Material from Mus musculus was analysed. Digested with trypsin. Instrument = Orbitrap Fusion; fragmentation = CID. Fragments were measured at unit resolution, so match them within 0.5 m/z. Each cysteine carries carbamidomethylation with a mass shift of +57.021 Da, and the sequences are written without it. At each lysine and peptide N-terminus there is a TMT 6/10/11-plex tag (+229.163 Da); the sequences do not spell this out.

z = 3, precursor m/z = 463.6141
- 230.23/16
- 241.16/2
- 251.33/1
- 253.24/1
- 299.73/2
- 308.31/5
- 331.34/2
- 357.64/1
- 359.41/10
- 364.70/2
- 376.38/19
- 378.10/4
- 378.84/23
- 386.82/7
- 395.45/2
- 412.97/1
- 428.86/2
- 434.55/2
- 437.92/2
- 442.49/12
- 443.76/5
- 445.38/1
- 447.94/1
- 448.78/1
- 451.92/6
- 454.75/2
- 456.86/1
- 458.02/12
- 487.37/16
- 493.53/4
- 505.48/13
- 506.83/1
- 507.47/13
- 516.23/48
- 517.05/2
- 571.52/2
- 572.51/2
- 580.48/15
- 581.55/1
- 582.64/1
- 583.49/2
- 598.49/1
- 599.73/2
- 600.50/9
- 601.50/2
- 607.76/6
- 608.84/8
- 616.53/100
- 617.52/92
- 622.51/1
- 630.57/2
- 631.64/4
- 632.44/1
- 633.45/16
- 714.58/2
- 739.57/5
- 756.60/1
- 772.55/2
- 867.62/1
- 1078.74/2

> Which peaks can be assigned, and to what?
- 376.38: y1
- 505.48: y2
- 633.45: y3
- 451.92: y5^2
- 516.23: y6^2
- 487.37: b2
- 600.50: b3
- 756.60: b4
- 378.84: b4^2
- 507.47: b6^2
- 616.53: y3-17
- 772.55: y4-17
- 739.57: b4-17
- 359.41: b1 or y1-17
- 458.02: parent-18^3
- 601.50: b3+i

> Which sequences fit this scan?
1) EQLRQEK (prob. 0.99)

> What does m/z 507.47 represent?
Assignment for m/z 507.47: b6^2, i.e. the first 6 residues (EQLRQE), charge 2+.

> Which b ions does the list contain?
b2, b3, b4 and b6.